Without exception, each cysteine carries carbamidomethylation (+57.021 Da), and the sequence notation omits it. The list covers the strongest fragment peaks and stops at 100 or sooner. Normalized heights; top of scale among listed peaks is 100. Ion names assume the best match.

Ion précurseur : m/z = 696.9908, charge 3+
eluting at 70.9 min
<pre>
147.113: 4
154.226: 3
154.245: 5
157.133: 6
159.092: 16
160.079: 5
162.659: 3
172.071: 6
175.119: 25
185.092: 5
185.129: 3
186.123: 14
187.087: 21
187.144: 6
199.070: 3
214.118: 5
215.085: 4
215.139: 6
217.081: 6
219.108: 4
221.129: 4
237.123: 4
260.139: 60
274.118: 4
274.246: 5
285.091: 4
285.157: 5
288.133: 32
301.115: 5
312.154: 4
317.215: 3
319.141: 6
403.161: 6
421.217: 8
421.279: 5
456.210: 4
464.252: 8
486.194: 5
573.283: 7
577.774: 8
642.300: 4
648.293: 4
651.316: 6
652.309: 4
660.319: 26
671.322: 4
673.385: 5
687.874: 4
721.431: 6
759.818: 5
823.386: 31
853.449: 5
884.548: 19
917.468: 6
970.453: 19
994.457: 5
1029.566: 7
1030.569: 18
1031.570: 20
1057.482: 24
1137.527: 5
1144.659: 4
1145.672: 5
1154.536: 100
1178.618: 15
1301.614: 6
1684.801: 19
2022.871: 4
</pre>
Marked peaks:
1154.54  y(9)+
260.14  a(2)+
288.13  b(2)+
823.39  y(6)+
660.32  y(5)+
175.12  y(1)+
1057.48  y(8)+
970.45  y(7)+
159.09  immonium W
577.77  y(9)++
573.28  y(4)+
217.08  internal DT
1301.61  y(10)+
319.14  internal GNF
651.32  y(10)++
215.14  internal TL
403.16  b(3)+
172.07  internal GN
187.14  internal TL-CO
185.09  internal PS
285.16  internal LGN
994.46  y(16)++
486.19  b(4)-H2O+
642.30  y(5)-H2O+
199.07  internal DT-H2O
Plausible peptides:
1. TWDTLGNFPSFYSFNHR, near certain, 99%
Calculated monoisotopic mass: 2087.9490 Da | Mass error: +0.8 ppm | Share of listed intensity explained: 59% | Backbone bonds with an ion: 11 of 16 | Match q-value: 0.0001 | Protein match: Membrane magnesium transporter (EMC5, Q9VJ25) | Measured neutral mass: 2087.951 Da | Stretches of unproven order: T4-N7, F14-H16

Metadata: Sampled organism(s): Drosophila melanogaster. Sample details: material: flight muscle. Digestion of the proteins employed trypsin. Data were collected with HCD fragmentation on Q Exactive HF.